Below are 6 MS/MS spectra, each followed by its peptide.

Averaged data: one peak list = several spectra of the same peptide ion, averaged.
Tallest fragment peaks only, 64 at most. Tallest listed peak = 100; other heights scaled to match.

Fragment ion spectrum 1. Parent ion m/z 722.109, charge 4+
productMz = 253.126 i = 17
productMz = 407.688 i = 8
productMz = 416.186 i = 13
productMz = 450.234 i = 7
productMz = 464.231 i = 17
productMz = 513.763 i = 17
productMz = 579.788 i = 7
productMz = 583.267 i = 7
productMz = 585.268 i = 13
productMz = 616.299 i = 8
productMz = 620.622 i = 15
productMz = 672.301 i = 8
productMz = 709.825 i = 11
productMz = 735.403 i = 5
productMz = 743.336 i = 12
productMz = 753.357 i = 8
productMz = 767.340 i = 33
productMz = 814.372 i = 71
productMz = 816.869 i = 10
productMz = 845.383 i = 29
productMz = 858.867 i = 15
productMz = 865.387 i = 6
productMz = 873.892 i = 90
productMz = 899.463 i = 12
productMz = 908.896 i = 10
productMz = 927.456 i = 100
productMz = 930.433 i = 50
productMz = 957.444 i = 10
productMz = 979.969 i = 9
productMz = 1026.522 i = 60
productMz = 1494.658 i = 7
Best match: YQGHVSAALVLGGVDC[Carbamidomethyl]TGPHLHTVYPH [very strong]
Peak labels:
productMz = 253.126 i = 17 ann = y2
productMz = 407.688 i = 8 ann = b8²⁺
productMz = 416.186 i = 13 ann = y3
productMz = 450.234 i = 7 ann = ?
productMz = 464.231 i = 17 ann = b9²⁺
productMz = 513.763 i = 17 ann = b10²⁺
productMz = 579.788 i = 7 ann = ?
productMz = 583.267 i = 7 ann = ?
productMz = 585.268 i = 13 ann = b5
productMz = 616.299 i = 8 ann = y5
productMz = 620.622 i = 15 ann = y17³⁺
productMz = 672.301 i = 8 ann = b6
productMz = 709.825 i = 11 ann = y12²⁺
productMz = 735.403 i = 5 ann = ?
productMz = 743.336 i = 12 ann = b7
productMz = 753.357 i = 8 ann = y6
productMz = 767.340 i = 33 ann = y13²⁺
productMz = 814.372 i = 71 ann = b8
productMz = 816.869 i = 10 ann = y14²⁺
productMz = 845.383 i = 29 ann = y15²⁺
productMz = 858.867 i = 15 ann = ?
productMz = 865.387 i = 6 ann = ?
productMz = 873.892 i = 90 ann = y16²⁺
productMz = 899.463 i = 12 ann = a9
productMz = 908.896 i = 10 ann = ?
productMz = 927.456 i = 100 ann = b9
productMz = 930.433 i = 50 ann = y17²⁺
productMz = 957.444 i = 10 ann = ?
productMz = 979.969 i = 9 ann = y18²⁺
productMz = 1026.522 i = 60 ann = b10
productMz = 1494.658 i = 7 ann = ?

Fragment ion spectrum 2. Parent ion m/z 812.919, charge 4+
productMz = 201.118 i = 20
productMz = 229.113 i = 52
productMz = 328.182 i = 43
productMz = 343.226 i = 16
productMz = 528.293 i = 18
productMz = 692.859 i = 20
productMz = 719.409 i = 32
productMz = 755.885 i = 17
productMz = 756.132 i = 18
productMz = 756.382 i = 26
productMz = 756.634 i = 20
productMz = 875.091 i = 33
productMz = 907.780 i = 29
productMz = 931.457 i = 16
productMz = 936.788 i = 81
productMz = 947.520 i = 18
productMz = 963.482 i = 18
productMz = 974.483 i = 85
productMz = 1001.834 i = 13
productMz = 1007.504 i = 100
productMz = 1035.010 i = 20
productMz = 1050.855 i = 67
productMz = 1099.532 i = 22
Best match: VEVLSVSTHVESGPSVEQHNSVEVPHAAPVK [strong]
Peak labels:
productMz = 201.118 i = 20 ann = a2
productMz = 229.113 i = 52 ann = b2
productMz = 328.182 i = 43 ann = b3
productMz = 343.226 i = 16 ann = y3
productMz = 528.293 i = 18 ann = b5
productMz = 692.859 i = 20 ann = y13²⁺
productMz = 719.409 i = 32 ann = y7
productMz = 755.885 i = 17 ann = y29⁴⁺
productMz = 756.132 i = 18 ann = y29⁴⁺+i
productMz = 756.382 i = 26 ann = y29⁴⁺+2i
productMz = 756.634 i = 20 ann = y29⁴⁺+3i
productMz = 875.091 i = 33 ann = ?
productMz = 907.780 i = 29 ann = y26³⁺
productMz = 931.457 i = 16 ann = ?
productMz = 936.788 i = 81 ann = y27³⁺
productMz = 947.520 i = 18 ann = y9
productMz = 963.482 i = 18 ann = ?
productMz = 974.483 i = 85 ann = y28³⁺
productMz = 1001.834 i = 13 ann = ?
productMz = 1007.504 i = 100 ann = y29³⁺
productMz = 1035.010 i = 20 ann = y20²⁺
productMz = 1050.855 i = 67 ann = ?
productMz = 1099.532 i = 22 ann = y21²⁺

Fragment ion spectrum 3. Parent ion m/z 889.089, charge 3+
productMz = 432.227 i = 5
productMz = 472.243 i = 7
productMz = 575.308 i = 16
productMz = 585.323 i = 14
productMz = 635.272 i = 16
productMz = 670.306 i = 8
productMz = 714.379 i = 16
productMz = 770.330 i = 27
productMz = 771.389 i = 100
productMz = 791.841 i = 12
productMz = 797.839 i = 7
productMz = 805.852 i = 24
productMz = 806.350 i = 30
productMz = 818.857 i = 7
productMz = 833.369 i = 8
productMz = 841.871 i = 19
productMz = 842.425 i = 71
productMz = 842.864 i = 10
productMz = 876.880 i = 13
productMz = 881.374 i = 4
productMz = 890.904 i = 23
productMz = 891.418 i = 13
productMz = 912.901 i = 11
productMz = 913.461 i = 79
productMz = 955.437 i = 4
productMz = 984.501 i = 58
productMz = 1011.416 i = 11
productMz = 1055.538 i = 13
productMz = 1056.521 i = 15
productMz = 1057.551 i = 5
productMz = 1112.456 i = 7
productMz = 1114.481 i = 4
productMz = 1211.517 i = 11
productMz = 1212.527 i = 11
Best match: YAVYDHDFTVGVGDAAAAAGELEAPR [strong]
Peak labels:
productMz = 432.227 i = 5 ann = ?
productMz = 472.243 i = 7 ann = y4
productMz = 575.308 i = 16 ann = ?
productMz = 585.323 i = 14 ann = y5
productMz = 635.272 i = 16 ann = ?
productMz = 670.306 i = 8 ann = ?
productMz = 714.379 i = 16 ann = y6
productMz = 770.330 i = 27 ann = b14²⁺
productMz = 771.389 i = 100 ann = y7
productMz = 791.841 i = 12 ann = ?
productMz = 797.839 i = 7 ann = ?
productMz = 805.852 i = 24 ann = b15²⁺
productMz = 806.350 i = 30 ann = b15²⁺+i
productMz = 818.857 i = 7 ann = ?
productMz = 833.369 i = 8 ann = ?
productMz = 841.871 i = 19 ann = ?
productMz = 842.425 i = 71 ann = y8
productMz = 842.864 i = 10 ann = ?
productMz = 876.880 i = 13 ann = b17²⁺
productMz = 881.374 i = 4 ann = ?
productMz = 890.904 i = 23 ann = ?
productMz = 891.418 i = 13 ann = ?
productMz = 912.901 i = 11 ann = ?
productMz = 913.461 i = 79 ann = y9
productMz = 955.437 i = 4 ann = ?
productMz = 984.501 i = 58 ann = y10
productMz = 1011.416 i = 11 ann = b8
productMz = 1055.538 i = 13 ann = y11
productMz = 1056.521 i = 15 ann = ?
productMz = 1057.551 i = 5 ann = ?
productMz = 1112.456 i = 7 ann = b9
productMz = 1114.481 i = 4 ann = ?
productMz = 1211.517 i = 11 ann = b10
productMz = 1212.527 i = 11 ann = b10+i

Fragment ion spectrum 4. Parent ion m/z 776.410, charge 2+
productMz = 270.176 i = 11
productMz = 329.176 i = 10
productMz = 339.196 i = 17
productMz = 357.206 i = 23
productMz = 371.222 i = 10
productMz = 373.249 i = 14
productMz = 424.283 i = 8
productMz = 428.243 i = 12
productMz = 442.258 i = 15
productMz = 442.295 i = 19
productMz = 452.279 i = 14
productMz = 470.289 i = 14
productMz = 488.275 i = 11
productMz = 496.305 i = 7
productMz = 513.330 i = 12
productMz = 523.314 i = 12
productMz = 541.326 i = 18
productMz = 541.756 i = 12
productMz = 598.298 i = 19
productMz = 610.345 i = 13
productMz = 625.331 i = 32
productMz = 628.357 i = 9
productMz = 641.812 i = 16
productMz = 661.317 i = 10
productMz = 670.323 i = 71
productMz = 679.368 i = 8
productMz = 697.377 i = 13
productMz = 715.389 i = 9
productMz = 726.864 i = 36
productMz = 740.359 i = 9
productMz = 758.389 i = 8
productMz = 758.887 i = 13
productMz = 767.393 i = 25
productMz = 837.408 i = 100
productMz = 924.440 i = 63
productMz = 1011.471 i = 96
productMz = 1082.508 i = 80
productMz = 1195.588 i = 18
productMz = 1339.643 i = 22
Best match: VLGSLASSPDHDVVR [very strong]
Peak labels:
productMz = 270.176 i = 11 ann = b3
productMz = 329.176 i = 10 ann = internal GSLA
productMz = 339.196 i = 17 ann = b4-H2O
productMz = 357.206 i = 23 ann = b4
productMz = 371.222 i = 10 ann = internal LGSL
productMz = 373.249 i = 14 ann = y3
productMz = 424.283 i = 8 ann = ?
productMz = 428.243 i = 12 ann = ?
productMz = 442.258 i = 15 ann = ?
productMz = 442.295 i = 19 ann = a5
productMz = 452.279 i = 14 ann = b5-H2O
productMz = 470.289 i = 14 ann = b5
productMz = 488.275 i = 11 ann = y4
productMz = 496.305 i = 7 ann = ?
productMz = 513.330 i = 12 ann = a6
productMz = 523.314 i = 12 ann = b6-H2O
productMz = 541.326 i = 18 ann = b6
productMz = 541.756 i = 12 ann = y10²⁺
productMz = 598.298 i = 19 ann = y11²⁺
productMz = 610.345 i = 13 ann = b7-H2O
productMz = 625.331 i = 32 ann = y5
productMz = 628.357 i = 9 ann = b7
productMz = 641.812 i = 16 ann = y12²⁺
productMz = 661.317 i = 10 ann = y13-H2O²⁺
productMz = 670.323 i = 71 ann = y13²⁺
productMz = 679.368 i = 8 ann = ?
productMz = 697.377 i = 13 ann = b8-H2O
productMz = 715.389 i = 9 ann = b8
productMz = 726.864 i = 36 ann = y14²⁺
productMz = 740.359 i = 9 ann = y6
productMz = 758.389 i = 8 ann = ?
productMz = 758.887 i = 13 ann = ?
productMz = 767.393 i = 25 ann = p-H2O²⁺
productMz = 837.408 i = 100 ann = y7
productMz = 924.440 i = 63 ann = y8
productMz = 1011.471 i = 96 ann = y9
productMz = 1082.508 i = 80 ann = y10
productMz = 1195.588 i = 18 ann = y11
productMz = 1339.643 i = 22 ann = y13

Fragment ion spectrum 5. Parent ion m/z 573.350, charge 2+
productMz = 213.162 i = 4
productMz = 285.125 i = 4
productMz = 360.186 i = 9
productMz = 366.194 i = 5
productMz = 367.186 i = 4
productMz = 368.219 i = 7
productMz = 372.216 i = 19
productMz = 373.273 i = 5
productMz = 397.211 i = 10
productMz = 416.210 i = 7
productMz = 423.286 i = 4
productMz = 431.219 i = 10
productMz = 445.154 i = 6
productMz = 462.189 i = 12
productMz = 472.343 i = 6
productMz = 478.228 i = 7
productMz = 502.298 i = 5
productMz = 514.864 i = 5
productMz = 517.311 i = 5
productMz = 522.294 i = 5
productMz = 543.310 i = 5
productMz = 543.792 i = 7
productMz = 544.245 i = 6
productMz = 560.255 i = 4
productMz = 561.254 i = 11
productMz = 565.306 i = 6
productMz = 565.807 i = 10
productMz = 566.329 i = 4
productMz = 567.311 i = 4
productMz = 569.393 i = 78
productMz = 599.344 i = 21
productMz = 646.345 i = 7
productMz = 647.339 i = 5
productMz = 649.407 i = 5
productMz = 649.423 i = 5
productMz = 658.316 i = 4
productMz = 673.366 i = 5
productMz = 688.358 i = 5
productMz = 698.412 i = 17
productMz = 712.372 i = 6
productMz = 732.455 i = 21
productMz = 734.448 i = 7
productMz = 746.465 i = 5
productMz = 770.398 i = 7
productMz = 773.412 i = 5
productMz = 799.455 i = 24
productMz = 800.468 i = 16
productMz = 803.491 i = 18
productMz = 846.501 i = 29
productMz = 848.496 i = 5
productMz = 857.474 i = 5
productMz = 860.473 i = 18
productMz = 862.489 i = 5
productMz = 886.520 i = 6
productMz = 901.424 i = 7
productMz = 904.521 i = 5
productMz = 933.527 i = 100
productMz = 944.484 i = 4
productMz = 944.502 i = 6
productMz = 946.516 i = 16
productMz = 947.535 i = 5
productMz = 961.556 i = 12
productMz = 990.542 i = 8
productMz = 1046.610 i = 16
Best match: VLSNYPVLLK [very strong]
Peak labels:
productMz = 213.162 i = 4 ann = b2
productMz = 285.125 i = 4 ann = ?
productMz = 360.186 i = 9 ann = internal YPV
productMz = 366.194 i = 5 ann = ?
productMz = 367.186 i = 4 ann = ?
productMz = 368.219 i = 7 ann = ?
productMz = 372.216 i = 19 ann = ?
productMz = 373.273 i = 5 ann = y3
productMz = 397.211 i = 10 ann = b4-NH3
productMz = 416.210 i = 7 ann = ?
productMz = 423.286 i = 4 ann = internal PVLL
productMz = 431.219 i = 10 ann = ?
productMz = 445.154 i = 6 ann = ?
productMz = 462.189 i = 12 ann = internal SNYP
productMz = 472.343 i = 6 ann = y4
productMz = 478.228 i = 7 ann = internal LSNY
productMz = 502.298 i = 5 ann = ?
productMz = 514.864 i = 5 ann = ?
productMz = 517.311 i = 5 ann = ?
productMz = 522.294 i = 5 ann = ?
productMz = 543.310 i = 5 ann = ?
productMz = 543.792 i = 7 ann = ?
productMz = 544.245 i = 6 ann = ?
productMz = 560.255 i = 4 ann = b5-NH3
productMz = 561.254 i = 11 ann = ?
productMz = 565.306 i = 6 ann = ?
productMz = 565.807 i = 10 ann = ?
productMz = 566.329 i = 4 ann = ?
productMz = 567.311 i = 4 ann = ?
productMz = 569.393 i = 78 ann = y5
productMz = 599.344 i = 21 ann = ?
productMz = 646.345 i = 7 ann = ?
productMz = 647.339 i = 5 ann = ?
productMz = 649.407 i = 5 ann = ?
productMz = 649.423 i = 5 ann = ?
productMz = 658.316 i = 4 ann = ?
productMz = 673.366 i = 5 ann = ?
productMz = 688.358 i = 5 ann = ?
productMz = 698.412 i = 17 ann = ?
productMz = 712.372 i = 6 ann = ?
productMz = 732.455 i = 21 ann = y6
productMz = 734.448 i = 7 ann = ?
productMz = 746.465 i = 5 ann = ?
productMz = 770.398 i = 7 ann = ?
productMz = 773.412 i = 5 ann = b7
productMz = 799.455 i = 24 ann = ?
productMz = 800.468 i = 16 ann = ?
productMz = 803.491 i = 18 ann = ?
productMz = 846.501 i = 29 ann = y7
productMz = 848.496 i = 5 ann = ?
productMz = 857.474 i = 5 ann = ?
productMz = 860.473 i = 18 ann = ?
productMz = 862.489 i = 5 ann = ?
productMz = 886.520 i = 6 ann = ?
productMz = 901.424 i = 7 ann = ?
productMz = 904.521 i = 5 ann = ?
productMz = 933.527 i = 100 ann = y8
productMz = 944.484 i = 4 ann = ?
productMz = 944.502 i = 6 ann = ?
productMz = 946.516 i = 16 ann = ?
productMz = 947.535 i = 5 ann = ?
productMz = 961.556 i = 12 ann = ?
productMz = 990.542 i = 8 ann = ?
productMz = 1046.610 i = 16 ann = y9

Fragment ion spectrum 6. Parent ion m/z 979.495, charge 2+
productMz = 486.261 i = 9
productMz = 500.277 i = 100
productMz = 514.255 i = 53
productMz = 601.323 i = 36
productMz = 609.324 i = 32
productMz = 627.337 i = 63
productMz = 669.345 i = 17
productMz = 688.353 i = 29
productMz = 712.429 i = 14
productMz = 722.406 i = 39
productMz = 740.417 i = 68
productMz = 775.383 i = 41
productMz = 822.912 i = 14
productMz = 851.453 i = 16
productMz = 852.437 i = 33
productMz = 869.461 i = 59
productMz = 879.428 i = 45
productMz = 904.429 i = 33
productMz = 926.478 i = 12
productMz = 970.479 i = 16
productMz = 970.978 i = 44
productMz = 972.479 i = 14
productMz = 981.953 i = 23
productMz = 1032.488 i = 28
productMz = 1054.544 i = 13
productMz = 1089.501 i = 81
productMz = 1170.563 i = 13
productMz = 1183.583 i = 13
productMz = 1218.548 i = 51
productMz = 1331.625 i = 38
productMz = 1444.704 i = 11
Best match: TVNQALLEGQESSTPLDR [very strong]
Peak labels:
productMz = 486.261 i = 9 ann = a5
productMz = 500.277 i = 100 ann = y4
productMz = 514.255 i = 53 ann = b5
productMz = 601.323 i = 36 ann = y5
productMz = 609.324 i = 32 ann = b6-H2O
productMz = 627.337 i = 63 ann = b6
productMz = 669.345 i = 17 ann = ?
productMz = 688.353 i = 29 ann = y6
productMz = 712.429 i = 14 ann = a7
productMz = 722.406 i = 39 ann = b7-H2O
productMz = 740.417 i = 68 ann = b7
productMz = 775.383 i = 41 ann = y7
productMz = 822.912 i = 14 ann = ?
productMz = 851.453 i = 16 ann = b8-H2O
productMz = 852.437 i = 33 ann = b8-NH3
productMz = 869.461 i = 59 ann = b8
productMz = 879.428 i = 45 ann = y16²⁺
productMz = 904.429 i = 33 ann = y8
productMz = 926.478 i = 12 ann = b9
productMz = 970.479 i = 16 ann = p-H2O²⁺
productMz = 970.978 i = 44 ann = p-NH3²⁺
productMz = 972.479 i = 14 ann = ?
productMz = 981.953 i = 23 ann = ?
productMz = 1032.488 i = 28 ann = y9
productMz = 1054.544 i = 13 ann = b10
productMz = 1089.501 i = 81 ann = y10
productMz = 1170.563 i = 13 ann = ?
productMz = 1183.583 i = 13 ann = b11
productMz = 1218.548 i = 51 ann = y11
productMz = 1331.625 i = 38 ann = y12
productMz = 1444.704 i = 11 ann = y13

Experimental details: Organism: Zea mays. Fragmentation type: CID.